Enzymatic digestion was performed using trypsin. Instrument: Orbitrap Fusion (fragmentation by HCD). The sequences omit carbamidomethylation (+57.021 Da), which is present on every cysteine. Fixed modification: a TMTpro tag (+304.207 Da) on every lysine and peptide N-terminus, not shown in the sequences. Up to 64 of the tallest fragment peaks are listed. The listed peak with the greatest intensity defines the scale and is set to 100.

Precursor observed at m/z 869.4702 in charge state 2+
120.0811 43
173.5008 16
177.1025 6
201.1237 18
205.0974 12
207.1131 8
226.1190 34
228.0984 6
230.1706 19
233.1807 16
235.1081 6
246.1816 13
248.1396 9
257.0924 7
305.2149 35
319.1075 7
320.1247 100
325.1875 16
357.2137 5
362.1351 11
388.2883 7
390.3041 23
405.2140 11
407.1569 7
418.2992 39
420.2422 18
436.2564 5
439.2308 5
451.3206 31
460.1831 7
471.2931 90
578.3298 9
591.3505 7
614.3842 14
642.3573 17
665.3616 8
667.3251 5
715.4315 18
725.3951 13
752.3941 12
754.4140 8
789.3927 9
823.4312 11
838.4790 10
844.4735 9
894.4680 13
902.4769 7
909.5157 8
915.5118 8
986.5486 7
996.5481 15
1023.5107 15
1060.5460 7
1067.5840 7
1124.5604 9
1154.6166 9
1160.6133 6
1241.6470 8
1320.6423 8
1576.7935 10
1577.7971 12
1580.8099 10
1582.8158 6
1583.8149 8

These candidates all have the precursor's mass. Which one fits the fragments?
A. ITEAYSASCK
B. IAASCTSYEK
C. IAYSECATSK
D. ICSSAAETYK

ICSSAAETYK, listed as D. Compare the matched b and y ions: 3 for A, 3 for B, 3 for C and 16 for D.

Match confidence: 99%
Explained peaks: 451.3206 = y1 | 614.3842 = y2 | 715.4315 = y3 | 844.4735 = y4 | 915.5118 = y5 | 986.5486 = y6 | 1160.6133 = y8 | 1320.6423 = y9 | 418.2992 = b1 | 578.3298 = b2 | 665.3616 = b3 | 752.3941 = b4 | 823.4312 = b5 | 894.4680 = b6 | 1023.5107 = b7 | 1124.5604 = b8 | 390.3041 = a1 | 305.2149 = intact tag